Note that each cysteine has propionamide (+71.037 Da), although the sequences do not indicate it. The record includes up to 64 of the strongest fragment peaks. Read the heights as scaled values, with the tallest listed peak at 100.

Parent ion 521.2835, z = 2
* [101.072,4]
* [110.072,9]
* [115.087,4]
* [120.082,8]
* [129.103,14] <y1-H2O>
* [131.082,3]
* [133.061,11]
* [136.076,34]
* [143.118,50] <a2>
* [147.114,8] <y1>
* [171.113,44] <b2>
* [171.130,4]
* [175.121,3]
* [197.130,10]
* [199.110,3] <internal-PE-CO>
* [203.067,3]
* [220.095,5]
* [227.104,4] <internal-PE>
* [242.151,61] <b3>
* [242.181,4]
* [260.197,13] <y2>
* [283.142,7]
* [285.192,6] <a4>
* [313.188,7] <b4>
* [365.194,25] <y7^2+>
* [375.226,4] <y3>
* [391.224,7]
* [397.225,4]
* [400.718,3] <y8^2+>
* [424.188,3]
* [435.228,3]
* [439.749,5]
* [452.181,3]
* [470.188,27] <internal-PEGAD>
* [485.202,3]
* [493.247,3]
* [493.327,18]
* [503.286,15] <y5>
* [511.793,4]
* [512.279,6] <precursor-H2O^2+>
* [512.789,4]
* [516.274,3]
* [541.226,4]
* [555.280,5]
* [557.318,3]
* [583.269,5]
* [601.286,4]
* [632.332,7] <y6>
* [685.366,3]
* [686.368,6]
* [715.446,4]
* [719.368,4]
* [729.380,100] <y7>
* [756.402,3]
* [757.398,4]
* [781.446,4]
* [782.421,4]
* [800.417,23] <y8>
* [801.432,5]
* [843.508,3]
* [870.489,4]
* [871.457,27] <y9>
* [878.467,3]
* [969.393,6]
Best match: GLAAPEGADLK
Estimated probability: 99%
Mods: none
Chemical formula: C45H76N12O16
Error: +2.1 ppm
Share of listed intensity explained: 65%
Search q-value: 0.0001
Precursor neutral mass: 1040.552 Da

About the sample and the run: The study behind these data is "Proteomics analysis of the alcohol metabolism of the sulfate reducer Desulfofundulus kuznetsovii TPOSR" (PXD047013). The sample was sourced from Desulfofundulus sp. TPOSR. Recorded for this sample: strain: TPOSR (DSM 110707); genome: GCF_011393055.1; material: cells; treatment: lactate (20 mM) as electron donor; time: mid-exponential phase. The proteins underwent trypsin digestion. The fragmentation method was HCD, and the measurements were made on Orbitrap Exploris 480.